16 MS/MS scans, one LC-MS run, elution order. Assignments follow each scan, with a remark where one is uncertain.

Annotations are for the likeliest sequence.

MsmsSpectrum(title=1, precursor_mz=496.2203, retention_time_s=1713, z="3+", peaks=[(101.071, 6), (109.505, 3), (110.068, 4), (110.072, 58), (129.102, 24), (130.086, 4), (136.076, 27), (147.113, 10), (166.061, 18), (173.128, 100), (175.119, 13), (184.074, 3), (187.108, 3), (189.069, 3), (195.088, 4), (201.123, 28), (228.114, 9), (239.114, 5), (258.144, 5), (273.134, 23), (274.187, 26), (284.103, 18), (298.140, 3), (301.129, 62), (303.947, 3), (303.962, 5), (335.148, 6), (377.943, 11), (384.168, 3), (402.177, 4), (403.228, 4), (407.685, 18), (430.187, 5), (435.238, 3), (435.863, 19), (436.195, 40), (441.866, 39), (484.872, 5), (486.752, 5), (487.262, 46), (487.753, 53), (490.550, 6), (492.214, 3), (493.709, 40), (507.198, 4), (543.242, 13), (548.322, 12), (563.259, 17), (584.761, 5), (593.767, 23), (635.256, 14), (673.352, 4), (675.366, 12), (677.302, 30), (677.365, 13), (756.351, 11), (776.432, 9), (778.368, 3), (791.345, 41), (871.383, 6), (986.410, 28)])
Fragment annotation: no ion series assigned
Matches: no peptide assigned

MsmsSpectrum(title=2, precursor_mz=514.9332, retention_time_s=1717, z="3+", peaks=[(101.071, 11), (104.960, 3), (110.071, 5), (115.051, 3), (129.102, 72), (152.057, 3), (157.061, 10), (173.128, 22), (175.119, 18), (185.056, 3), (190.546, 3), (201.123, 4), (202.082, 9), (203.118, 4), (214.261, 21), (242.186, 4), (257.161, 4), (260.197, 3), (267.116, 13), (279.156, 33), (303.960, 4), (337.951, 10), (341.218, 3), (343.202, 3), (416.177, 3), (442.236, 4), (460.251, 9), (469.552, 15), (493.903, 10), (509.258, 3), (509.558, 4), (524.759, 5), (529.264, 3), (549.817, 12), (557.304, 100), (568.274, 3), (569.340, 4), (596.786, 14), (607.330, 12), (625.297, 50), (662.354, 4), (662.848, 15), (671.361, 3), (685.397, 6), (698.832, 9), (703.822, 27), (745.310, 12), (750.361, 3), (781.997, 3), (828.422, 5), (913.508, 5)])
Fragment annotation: no ion series assigned
Matches: no confident match

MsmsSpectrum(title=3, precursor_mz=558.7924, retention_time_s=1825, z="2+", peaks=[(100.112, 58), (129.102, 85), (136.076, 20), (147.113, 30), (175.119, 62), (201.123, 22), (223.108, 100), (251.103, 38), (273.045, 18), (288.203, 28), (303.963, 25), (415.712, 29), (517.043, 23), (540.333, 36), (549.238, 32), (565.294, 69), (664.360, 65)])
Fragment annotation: no ion series assigned
Matches: no confident match

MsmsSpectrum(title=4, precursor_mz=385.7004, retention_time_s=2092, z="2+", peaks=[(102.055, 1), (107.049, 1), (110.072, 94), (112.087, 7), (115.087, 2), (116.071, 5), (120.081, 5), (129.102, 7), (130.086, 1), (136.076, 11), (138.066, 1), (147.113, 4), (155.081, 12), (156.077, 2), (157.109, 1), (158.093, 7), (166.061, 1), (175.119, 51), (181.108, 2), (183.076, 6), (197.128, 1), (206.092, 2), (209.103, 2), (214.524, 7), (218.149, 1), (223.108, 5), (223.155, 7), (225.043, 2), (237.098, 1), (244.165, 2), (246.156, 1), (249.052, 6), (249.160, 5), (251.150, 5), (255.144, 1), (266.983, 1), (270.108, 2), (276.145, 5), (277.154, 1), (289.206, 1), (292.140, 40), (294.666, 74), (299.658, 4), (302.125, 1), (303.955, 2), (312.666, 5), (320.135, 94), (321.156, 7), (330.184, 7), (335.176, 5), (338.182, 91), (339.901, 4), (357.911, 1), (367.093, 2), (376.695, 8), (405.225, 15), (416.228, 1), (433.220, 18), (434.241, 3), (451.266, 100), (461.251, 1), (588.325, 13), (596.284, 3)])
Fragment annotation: no ion series assigned
Matches: not identified

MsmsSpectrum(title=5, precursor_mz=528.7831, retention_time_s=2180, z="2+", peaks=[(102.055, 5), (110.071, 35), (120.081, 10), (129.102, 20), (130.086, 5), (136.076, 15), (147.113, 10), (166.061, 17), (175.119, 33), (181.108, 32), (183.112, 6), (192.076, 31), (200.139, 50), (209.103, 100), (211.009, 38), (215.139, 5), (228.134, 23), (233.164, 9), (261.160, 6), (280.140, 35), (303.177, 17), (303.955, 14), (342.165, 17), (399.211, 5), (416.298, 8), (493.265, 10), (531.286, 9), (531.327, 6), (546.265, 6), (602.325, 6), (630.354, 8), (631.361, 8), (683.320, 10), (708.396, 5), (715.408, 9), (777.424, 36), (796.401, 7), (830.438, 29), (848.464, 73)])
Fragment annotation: no ion series assigned
Matches: no peptide assigned

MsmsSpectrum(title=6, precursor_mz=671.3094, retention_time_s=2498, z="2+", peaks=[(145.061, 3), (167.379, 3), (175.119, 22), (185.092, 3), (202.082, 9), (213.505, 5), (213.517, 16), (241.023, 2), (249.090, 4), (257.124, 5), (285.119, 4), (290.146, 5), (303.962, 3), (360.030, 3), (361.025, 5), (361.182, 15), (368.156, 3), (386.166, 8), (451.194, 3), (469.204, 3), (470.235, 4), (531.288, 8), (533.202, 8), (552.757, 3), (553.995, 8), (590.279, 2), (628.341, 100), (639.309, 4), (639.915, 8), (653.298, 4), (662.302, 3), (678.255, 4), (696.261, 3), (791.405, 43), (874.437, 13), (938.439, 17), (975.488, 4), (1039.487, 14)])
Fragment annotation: no ion series assigned
Matches: no peptide assigned

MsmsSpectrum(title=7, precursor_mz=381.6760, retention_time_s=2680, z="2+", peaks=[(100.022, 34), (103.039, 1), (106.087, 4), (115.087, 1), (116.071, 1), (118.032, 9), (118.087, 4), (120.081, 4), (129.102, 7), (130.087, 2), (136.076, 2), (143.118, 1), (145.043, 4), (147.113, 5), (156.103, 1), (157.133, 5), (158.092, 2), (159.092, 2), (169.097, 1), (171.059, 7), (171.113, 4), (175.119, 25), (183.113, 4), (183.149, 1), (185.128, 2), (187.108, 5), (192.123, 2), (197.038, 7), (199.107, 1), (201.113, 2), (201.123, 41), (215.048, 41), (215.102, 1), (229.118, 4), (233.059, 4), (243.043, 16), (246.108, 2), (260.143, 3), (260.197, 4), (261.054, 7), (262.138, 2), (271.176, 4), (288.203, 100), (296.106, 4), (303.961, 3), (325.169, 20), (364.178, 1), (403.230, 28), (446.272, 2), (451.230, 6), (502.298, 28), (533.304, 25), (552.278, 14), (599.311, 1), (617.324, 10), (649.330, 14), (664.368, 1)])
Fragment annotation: no ion series assigned
Matches: no confident match

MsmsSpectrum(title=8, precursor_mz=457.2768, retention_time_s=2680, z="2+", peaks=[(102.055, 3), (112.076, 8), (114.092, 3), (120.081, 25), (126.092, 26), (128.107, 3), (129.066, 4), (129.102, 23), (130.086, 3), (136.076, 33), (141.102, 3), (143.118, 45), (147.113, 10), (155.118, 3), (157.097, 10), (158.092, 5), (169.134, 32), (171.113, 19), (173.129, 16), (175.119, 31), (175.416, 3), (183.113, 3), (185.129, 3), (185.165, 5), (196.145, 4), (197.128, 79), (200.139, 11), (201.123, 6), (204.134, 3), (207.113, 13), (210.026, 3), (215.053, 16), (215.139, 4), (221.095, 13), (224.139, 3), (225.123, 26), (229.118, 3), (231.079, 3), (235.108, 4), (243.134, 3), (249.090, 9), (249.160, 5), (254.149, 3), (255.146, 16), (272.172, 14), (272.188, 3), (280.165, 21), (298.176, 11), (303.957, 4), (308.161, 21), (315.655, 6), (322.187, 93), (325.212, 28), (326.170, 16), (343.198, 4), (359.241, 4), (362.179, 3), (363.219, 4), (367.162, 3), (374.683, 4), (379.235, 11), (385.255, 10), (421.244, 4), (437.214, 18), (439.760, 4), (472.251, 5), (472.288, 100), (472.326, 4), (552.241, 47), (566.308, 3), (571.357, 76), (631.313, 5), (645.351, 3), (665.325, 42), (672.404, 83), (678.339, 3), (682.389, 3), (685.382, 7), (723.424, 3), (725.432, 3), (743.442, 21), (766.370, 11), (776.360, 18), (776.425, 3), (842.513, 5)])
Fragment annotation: 175.119 -> y1; 385.255 -> y3; 472.288 -> y4; 743.442 -> y7; 171.113 -> b2; 158.092 -> y1-NH3; 725.432 -> y7-H2O; 363.219 -> y7-H2O(2+); 254.149 -> b3-H2O; 143.118 -> a2
Matches:
1) LGTLGSPLR - 40%
2) other - 60%

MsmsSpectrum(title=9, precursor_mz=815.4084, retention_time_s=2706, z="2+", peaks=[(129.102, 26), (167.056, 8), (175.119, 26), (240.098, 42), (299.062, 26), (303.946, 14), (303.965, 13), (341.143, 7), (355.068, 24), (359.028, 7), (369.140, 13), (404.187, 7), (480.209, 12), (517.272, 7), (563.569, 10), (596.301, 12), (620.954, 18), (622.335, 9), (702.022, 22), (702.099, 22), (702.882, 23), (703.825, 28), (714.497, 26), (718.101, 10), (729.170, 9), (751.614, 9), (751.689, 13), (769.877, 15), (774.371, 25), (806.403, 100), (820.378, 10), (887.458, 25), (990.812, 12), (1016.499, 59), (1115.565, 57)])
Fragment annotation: 175.119 -> y1; 404.187 -> y3; 517.272 -> y4; 774.371 -> y6; 887.458 -> y7; 806.403 -> precursor-H2O(2+)
Matches:
1) LQEKEDLQELNDR - 75%
2) other - 25%

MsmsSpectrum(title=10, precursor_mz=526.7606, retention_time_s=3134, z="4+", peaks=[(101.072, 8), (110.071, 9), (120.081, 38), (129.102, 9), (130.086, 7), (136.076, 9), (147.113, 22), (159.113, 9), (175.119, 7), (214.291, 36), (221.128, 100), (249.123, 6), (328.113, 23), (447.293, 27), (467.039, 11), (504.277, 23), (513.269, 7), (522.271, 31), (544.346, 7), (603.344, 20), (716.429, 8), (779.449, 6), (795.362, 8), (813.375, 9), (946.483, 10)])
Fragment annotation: no ion series assigned
Matches: no reliable match

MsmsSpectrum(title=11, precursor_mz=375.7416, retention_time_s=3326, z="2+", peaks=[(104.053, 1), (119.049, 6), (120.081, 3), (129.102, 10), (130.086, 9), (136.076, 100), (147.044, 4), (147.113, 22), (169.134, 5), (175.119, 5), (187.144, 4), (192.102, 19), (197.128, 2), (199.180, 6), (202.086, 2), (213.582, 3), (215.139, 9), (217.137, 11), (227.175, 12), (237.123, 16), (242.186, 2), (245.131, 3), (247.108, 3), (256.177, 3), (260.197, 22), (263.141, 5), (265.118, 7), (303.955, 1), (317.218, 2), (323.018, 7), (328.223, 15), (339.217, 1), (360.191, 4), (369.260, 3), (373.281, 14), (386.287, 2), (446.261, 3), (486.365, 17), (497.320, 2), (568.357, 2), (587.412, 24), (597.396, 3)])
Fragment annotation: no ion series assigned
Matches: no reliable match

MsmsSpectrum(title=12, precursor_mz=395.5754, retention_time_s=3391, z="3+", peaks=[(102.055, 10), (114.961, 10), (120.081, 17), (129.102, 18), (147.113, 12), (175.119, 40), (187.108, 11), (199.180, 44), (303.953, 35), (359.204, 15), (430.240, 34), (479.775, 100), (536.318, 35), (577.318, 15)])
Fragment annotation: 175.119 -> y1; 430.240 -> y7(2+); 479.775 -> y8(2+); 536.318 -> y9(2+); 199.180 -> a2; 187.108 -> internal-VS
Matches:
1) LIVSVNDLRR - 90%

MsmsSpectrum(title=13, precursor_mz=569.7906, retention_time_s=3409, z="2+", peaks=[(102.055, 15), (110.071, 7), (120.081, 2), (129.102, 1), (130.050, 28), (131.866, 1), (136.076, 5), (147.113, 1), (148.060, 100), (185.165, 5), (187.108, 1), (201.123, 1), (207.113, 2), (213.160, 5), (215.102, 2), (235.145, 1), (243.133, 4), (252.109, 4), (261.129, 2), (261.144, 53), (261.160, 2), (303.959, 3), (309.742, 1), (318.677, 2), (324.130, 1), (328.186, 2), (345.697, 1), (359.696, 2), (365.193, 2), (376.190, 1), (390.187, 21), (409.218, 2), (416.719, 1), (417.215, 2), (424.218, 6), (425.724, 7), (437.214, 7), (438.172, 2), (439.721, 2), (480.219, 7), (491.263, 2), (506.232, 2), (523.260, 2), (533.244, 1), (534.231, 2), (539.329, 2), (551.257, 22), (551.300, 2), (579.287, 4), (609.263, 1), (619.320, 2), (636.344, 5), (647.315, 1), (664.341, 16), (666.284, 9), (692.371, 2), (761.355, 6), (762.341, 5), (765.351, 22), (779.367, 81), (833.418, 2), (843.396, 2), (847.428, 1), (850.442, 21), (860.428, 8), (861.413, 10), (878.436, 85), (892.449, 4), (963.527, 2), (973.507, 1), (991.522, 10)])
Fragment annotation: no ion series assigned
Matches: unassigned

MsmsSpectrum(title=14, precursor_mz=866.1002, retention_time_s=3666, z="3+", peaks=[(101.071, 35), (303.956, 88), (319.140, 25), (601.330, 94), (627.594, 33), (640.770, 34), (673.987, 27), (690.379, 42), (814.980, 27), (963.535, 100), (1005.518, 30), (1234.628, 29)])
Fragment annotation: 690.379 -> y8; 1005.518 -> y11; 1234.628 -> y13; 319.140 -> b3; 101.071 -> immonium Q
Matches:
1) NGFSSVQATQLQTTQSVEGATGSAVK - 60%
2) other - 40%

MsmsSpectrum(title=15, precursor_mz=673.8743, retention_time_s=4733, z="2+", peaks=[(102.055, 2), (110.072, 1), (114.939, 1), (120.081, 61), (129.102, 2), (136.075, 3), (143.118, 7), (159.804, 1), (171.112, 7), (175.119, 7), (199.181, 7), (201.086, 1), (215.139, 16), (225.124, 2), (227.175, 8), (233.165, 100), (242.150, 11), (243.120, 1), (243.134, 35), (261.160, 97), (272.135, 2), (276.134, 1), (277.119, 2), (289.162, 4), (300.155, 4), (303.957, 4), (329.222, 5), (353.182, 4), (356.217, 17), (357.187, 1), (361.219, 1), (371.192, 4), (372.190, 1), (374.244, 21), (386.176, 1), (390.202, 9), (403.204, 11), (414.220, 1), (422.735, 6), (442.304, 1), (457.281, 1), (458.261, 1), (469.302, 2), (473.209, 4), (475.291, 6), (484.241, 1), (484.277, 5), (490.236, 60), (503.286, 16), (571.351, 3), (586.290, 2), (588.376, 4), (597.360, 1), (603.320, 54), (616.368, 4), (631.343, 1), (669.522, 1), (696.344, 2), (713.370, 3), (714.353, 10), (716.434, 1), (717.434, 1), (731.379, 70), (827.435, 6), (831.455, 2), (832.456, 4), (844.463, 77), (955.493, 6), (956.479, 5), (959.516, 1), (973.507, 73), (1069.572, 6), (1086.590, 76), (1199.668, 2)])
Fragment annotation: no ion series assigned
Matches: none found

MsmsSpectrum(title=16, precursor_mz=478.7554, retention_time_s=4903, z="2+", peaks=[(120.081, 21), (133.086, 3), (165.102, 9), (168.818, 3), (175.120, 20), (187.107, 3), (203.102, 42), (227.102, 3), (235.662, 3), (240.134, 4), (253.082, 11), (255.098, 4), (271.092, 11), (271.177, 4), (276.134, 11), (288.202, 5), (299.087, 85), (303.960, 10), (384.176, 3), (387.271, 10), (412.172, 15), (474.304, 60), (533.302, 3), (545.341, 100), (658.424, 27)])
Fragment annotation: no ion series assigned
Matches: no reliable match

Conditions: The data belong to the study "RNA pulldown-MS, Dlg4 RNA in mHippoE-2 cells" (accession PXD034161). The origin of the sample is Mus musculus. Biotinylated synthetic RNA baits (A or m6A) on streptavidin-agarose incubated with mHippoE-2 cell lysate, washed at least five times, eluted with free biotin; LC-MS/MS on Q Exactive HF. Recorded for this sample: strain: mHippoE-2; material: hippocampal cell line lysate; extract: RNA pulldown, streptavidin-agarose, biotin elution. For digestion, trypsin was used. The experiment used Q Exactive HF as its mass spectrometer.